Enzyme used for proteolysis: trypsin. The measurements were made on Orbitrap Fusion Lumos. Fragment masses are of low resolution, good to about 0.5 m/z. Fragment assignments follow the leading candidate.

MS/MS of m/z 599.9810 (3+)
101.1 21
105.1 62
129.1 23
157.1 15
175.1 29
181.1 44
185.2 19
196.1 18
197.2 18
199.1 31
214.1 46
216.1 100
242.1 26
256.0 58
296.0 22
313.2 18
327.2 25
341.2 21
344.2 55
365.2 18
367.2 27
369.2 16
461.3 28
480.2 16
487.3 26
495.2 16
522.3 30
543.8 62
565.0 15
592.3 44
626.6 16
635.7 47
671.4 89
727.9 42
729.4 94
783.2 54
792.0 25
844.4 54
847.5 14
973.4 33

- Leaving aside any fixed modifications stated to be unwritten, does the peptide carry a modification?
  No.

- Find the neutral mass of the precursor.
  1796.921 Da = 3 × (m/z − 1.00728).

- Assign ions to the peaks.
  * 175.1 = y1 +R
* 461.3 = y4 +TGK
* 592.3 = y5 +M
* 729.4 = y6 +H
* 365.2 = y6++
* 844.4 = y7 +D
* 973.4 = y8 +E
* 487.3 = y8++
* 543.8 = y9++ +I
* 635.7 = y11++ +AL
* 671.4 = y12++ +A
* 727.9 = y13++ +I
* 792.0 = y14++ +Q
* 216.1 = b2 +SQ
* 344.2 = b3 +Q
* 157.1 = y1-H2O
* 199.1 = b2-NH3
* 327.2 = b3-NH3

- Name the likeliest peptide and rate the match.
  1) SQQIAALIEDHMTGKR (0.99)